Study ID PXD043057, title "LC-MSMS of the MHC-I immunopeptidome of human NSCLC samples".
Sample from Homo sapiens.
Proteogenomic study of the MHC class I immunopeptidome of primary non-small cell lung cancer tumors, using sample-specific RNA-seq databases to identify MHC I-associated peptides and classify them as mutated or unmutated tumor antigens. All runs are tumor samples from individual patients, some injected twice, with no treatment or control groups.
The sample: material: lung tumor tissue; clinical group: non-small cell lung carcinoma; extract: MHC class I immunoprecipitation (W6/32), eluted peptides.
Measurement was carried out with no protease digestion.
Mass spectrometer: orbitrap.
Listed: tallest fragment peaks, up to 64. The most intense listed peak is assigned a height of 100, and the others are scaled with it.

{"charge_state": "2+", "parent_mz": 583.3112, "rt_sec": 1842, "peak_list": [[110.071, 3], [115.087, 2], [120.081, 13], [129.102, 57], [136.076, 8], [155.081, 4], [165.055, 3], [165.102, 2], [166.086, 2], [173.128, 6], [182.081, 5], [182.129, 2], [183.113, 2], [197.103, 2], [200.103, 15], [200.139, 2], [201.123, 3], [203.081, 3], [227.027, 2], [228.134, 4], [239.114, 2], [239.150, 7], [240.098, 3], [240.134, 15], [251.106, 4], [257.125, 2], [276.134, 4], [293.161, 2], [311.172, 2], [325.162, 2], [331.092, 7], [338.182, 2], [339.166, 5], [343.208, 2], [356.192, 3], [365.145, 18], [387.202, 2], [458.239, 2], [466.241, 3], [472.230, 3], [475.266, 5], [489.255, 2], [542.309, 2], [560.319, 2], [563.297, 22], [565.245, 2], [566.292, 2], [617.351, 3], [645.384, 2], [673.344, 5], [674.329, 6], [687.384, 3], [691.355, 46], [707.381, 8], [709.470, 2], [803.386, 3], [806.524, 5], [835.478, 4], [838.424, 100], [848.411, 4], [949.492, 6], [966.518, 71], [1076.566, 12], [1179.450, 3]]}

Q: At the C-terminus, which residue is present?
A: Residue: methionine (M).

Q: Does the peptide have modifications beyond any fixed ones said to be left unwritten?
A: No, none.

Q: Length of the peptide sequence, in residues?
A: 10 residues.

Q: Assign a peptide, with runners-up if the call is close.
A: AQKFQGRVTM
P(correct): 99%
Lower-ranked matches: -

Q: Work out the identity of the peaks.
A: 120.081 [immonium F]; 173.128 [int. VT-CO]; 183.113 [int. VT-H2O]; 200.103 [b2+]; 201.123 [int. VT]; 251.106 [y2+]; 276.134 [int. FQ]; 293.161 [b5-H2O++]; 311.172 [b3-NH3+]; 458.239 [b4-NH3+]; 475.266 [b4+]; 489.255 [int. FQGR]; 563.297 [y5+]; 673.344 [y6-H2O+]; 674.329 [y6-NH3+]; 691.355 [y6+]; 838.424 [y7+]; 949.492 [y8-NH3+]; 966.518 [y8+]; 1076.566 [y9-H2O+]

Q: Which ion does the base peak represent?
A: m/z 838.424 is assigned as y7+, that is, the last 7 residues (FQGRVTM), charge 1+.

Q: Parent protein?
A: Immunoglobulin heavy variable 1-8 (IGHV1-8, P0DP01), residues 80 to 89 (other genes whose proteins hold it: 2).